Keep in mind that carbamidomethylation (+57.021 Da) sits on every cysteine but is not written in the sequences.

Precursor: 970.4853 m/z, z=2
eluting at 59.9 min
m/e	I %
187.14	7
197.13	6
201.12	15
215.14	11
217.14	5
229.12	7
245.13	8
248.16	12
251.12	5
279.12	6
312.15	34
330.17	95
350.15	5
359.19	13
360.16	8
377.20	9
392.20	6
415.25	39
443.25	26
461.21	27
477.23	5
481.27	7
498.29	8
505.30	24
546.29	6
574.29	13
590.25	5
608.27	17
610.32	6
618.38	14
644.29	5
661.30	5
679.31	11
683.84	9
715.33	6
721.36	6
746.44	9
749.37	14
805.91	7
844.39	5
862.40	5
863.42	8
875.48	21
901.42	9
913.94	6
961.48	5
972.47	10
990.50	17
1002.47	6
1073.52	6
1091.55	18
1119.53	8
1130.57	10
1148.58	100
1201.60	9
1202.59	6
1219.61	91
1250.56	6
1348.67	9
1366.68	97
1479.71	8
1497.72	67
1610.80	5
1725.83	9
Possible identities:
#1 ITDIMFAGTDEQLKETK	confident, 99%
Mods: none
Calculated mass: 1938.9608 Da
Precursor error: -2.5 ppm
Cleavages seen: 15 of 16
Protein match: Malonyl CoA-acyl carrier protein transacylase (fabD, D8DYP4)
Species: Segatella baroniae
Neutral mass: 1938.956 Da
Residues the ladder does not order: T16-K17
Peak identities: y2+ +TK 248.16; y3+ +E 377.20; y4+ +K 505.30; y5+ +L 618.38; y6+ +Q 746.44; y7+ +E 875.48; y8+ +D 990.50; y9+ +T 1091.55; y10+ +G 1148.58; y11+ +A 1219.61; y11++ 610.32; y12+ +F 1366.68; y12++ 683.84; y13+ +M 1497.72; y13++ 749.37; y14+ +I 1610.80; y14++ 805.91; y15+ +D 1725.83; y15++ 863.42; y16++ +T 913.94; b2+ +IT 215.14; b3+ +D 330.17; b4+ +I 443.25; b5+ +M 574.29; b6+ +F 721.36; y3-H2O+ 359.19; y10-H2O+ 1130.57; y11-H2O+ 1201.60; y11-NH3+ 1202.59; y12-H2O+ 1348.67; y13-H2O+ 1479.71; b2-H2O+ 197.13; b3-H2O+ 312.15; a2+ 187.14; a4+ 415.25; a5+ 546.29; prec-H2O++ 961.48; internal DI-CO 201.12; internal IM-CO 217.14; internal DI 229.12; internal IM 245.13; internal MF-CO 251.12; internal MF 279.12; internal MFA 350.15; internal DIM 360.16; internal IMF 392.20; internal TDIM 461.21

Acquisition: Sample organism: Segatella baroniae B14. Conditions of this sample: strain: B14; material: cells; medium: M2-B. The protease used was trypsin. Instrument: Q Exactive HF (fragmentation by HCD).